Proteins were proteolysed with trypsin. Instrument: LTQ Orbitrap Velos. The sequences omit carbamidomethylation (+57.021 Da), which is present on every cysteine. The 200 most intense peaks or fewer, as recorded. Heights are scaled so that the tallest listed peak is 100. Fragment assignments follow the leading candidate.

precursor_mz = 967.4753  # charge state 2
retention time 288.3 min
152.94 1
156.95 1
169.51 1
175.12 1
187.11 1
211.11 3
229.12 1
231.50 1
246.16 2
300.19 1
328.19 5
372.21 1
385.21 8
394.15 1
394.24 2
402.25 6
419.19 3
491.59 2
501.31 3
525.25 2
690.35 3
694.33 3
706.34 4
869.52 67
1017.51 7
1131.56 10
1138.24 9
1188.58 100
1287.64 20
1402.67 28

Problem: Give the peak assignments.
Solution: 175.12 y1, 246.16 y2, 402.25 y4, 501.31 y5, 1017.51 y9, 1131.56 y10, 1188.58 y11, 1287.64 y12, 1402.67 y13, 229.12 b2, 328.19 b3, 385.21 b4, 211.11 b2-H2O, 300.19 a3, 419.19 internal VGFD

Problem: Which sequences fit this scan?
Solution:
  (+42.01)-SVVGFDVGNENCIVGVAR, secure

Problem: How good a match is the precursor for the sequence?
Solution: m/z calculated: 967.4755. Resulting error: -0.2 ppm.

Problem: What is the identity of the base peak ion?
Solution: The ion y11 accounts for m/z 1188.58: the last 11 residues (GNENCIVGVAR), charge 1+.

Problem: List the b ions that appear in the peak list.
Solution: b2, b3 and b4.